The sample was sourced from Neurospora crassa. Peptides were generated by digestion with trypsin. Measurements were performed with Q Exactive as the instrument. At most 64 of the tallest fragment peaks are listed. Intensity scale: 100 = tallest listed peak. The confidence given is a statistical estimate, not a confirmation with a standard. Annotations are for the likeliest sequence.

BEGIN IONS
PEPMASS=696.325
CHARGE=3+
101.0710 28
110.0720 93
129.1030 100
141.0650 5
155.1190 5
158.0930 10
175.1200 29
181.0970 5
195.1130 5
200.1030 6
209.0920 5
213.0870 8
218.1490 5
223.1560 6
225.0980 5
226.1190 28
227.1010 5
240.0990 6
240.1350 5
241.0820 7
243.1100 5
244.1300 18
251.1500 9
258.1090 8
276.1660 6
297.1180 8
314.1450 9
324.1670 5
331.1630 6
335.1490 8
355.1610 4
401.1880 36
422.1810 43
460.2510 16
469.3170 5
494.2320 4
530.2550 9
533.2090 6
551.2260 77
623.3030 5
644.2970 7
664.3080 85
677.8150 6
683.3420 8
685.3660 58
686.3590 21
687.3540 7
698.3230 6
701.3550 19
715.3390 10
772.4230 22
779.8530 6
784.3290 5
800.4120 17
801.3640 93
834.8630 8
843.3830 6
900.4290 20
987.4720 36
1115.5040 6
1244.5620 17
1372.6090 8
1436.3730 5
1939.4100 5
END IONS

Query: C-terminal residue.
Arginine, i.e. R.

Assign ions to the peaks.
175.1200 (y1 +R); 335.1490 (y2 +C(cam)); 422.1810 (y3 +S); 551.2260 (y4 +E); 664.3080 (y5 +I); 801.3640 (y6 +H); 401.1880 (y6(2+)); 900.4290 (y7 +V); 987.4720 (y8 +S); 494.2320 (y8(2+)); 1115.5040 (y9 +Q); 1244.5620 (y10 +E); 1372.6090 (y11 +Q); 244.1300 (b2 +KD); 331.1630 (b3 +S); 530.2550 (b5 +AQ); 644.2970 (b6 +N); 715.3390 (b7 +A); 843.3830 (b8 +Q); 158.0930 (y1-NH3); 533.2090 (y4-H2O); 784.3290 (y6-NH3); 677.8150 (y11-H2O(2+)); 834.8630 (y14-NH3(2+)); 226.1190 (b2-H2O); 227.1010 (b2-NH3); 314.1450 (b6-NH3(2+)); 698.3230 (b7-NH3); 200.1030 (internal AQ); 223.1560 (internal HI-CO); 240.0990 (internal QE-H2O); 243.1100 (internal QN); 251.1500 (internal HI); 258.1090 (internal QE); 324.1670 (internal SVH); 101.0710 (Imm-Q); 110.0720 (Imm-H)

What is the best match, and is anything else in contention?
KDSAQNAQEQSVHIESC(cam)R, 99%

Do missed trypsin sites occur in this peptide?
1 left uncut: after K1.